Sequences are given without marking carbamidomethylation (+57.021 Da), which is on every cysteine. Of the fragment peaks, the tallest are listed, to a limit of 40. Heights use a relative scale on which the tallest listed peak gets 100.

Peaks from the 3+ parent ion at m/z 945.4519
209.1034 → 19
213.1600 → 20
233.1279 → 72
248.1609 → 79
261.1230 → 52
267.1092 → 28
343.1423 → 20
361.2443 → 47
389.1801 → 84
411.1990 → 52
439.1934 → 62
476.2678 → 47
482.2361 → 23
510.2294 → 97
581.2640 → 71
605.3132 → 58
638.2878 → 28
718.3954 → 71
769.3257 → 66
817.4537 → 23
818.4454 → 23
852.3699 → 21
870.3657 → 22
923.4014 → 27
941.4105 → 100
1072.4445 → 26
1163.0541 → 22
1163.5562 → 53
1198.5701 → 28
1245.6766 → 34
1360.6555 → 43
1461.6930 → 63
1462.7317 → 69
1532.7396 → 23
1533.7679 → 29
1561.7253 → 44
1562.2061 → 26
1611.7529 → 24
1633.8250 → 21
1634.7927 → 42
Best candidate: TAEHAAGMTAMQTATDN(deam)ADKVIEDLTK [35%]; alternatively TAEHAAGMTAMQTATDNADKVIEDLTK with an M+1 precursor [20%]; alternatively TAEHAAGMTAMQ(deam)TATDNADKVIEDLTK [10%]
Observed mass: 2833.334 Da
Peak identities, assuming the first: HA internal 209.1034, VI internal 213.1600, y2 248.1609, EH internal 267.1092, y3 361.2443, a4 411.1990, b4 439.1934, y4 476.2678, a5 482.2361, b5 510.2294, b6 581.2640, y5 605.3132, b7 638.2878, y6 718.3954, b8 769.3257, y7 817.4537, b17^2 852.3699, b9 870.3657, b10-H2O 923.4014, b10 941.4105, b11 1072.4445, y22^2 1163.0541, y22^2 iso1 1163.5562, y23^2 1198.5701, y13 1462.7317, y14 1533.7679, y15 1634.7927

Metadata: The sample material stems from Streptococcus mutans serotype C. Sample conditions: material: cytoplasmic membrane; medium: Terleckyj defined medium; genotype: srtA deletion. Cleavage enzyme: trypsin. The mass spectrometer used for acquisition was Q Exactive HF.